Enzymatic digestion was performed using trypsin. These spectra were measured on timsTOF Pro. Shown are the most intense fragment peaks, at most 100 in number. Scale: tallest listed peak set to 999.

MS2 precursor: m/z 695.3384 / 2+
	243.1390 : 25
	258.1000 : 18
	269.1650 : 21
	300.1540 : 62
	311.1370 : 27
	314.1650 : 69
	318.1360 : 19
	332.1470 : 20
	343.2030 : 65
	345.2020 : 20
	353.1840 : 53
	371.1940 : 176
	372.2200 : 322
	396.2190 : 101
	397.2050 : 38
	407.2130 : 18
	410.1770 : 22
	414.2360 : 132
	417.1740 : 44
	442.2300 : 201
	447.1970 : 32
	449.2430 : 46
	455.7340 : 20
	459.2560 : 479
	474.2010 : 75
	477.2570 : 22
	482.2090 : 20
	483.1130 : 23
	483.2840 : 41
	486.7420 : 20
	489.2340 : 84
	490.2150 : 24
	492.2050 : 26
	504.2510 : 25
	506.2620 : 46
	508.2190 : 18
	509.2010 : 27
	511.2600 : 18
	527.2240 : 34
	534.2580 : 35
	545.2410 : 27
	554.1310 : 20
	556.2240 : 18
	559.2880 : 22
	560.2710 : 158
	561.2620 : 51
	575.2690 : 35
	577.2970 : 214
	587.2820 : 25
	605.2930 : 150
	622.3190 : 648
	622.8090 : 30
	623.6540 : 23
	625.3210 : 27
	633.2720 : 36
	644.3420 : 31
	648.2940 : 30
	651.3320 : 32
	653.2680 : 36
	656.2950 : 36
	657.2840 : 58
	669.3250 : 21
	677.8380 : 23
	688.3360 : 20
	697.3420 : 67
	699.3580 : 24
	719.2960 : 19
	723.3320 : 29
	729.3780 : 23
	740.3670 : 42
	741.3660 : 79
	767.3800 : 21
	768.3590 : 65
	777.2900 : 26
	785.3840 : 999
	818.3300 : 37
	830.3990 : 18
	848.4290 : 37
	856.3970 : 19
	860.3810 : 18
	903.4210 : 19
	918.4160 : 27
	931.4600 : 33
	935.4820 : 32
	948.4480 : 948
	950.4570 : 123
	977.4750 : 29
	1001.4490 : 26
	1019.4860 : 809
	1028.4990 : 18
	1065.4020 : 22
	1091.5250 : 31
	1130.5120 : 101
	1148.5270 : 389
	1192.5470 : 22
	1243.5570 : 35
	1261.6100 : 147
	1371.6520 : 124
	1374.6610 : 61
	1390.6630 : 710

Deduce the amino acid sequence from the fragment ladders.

In neutral form, the 2+ precursor at m/z 695.3384 has a mass of 1388.662 Da.

y ladder, starting at 19.018 for water plus a proton, read from the C-terminus:
y(n) 372.2200: +353.2022 = a stretch of undetermined residues
y(n) 459.2560: +87.0360 = S
y(n) 622.3190: +163.0630 = Y
y(n) 785.3840: +163.0650 = Y
y(n) 948.4480: +163.0640 = Y
y(n) 1019.4860: +71.0380 = A
y(n) 1148.5270: +129.0410 = E
y(n) 1261.6100: +113.0830 = L/I
Delta mass, final y ion to intact peptide (MH+): 128.06 = a gap (could be Q, or A + G, in either order)

b series read N-terminus first; origin at a proton (1.007):
b(n) 371.1940: +370.1867 = a stretch of undetermined residues
b(n) 442.2300: +71.0360 = A
b(n) 605.2930: +163.0630 = Y
b(n) 768.3590: +163.0660 = Y
b(n) 1243.5570: +475.1980 = a stretch of undetermined residues
(MH+ - H2O) less the final b ion: 128.10 = K

From b 1243.5570, y 372.2200 and the neutral mass: 225.10 = a gap (could be P + Q, in either order)

So far the sequence reads {128.06}LEAYYYS{225.10}K, with masses in place of the unread parts. I and L are not distinguished.

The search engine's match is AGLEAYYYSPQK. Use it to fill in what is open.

The gap of 128.06 is AG, calculated 128.059.
The gap of 225.10 is PQ, calculated 225.111.
Its calculated mass is 1388.661 Da, and the precursor gives 1388.662.

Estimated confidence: 0.99
Fragment annotation: 300.1540 int. GLE; 353.1840 b4-H2O; 371.1940 b4; 372.2200 y3; 414.2360 a5; 442.2300 b5; 459.2560 y4; 577.2970 a6; 587.2820 b6-H2O; 605.2930 b6; 622.3190 y5; 740.3670 a7; 767.3800 y6-H2O; 768.3590 b7; 785.3840 y6; 948.4480 y7; 1019.4860 y8; 1130.5120 y9-H2O; 1148.5270 y9; 1243.5570 b11; 1261.6100 y10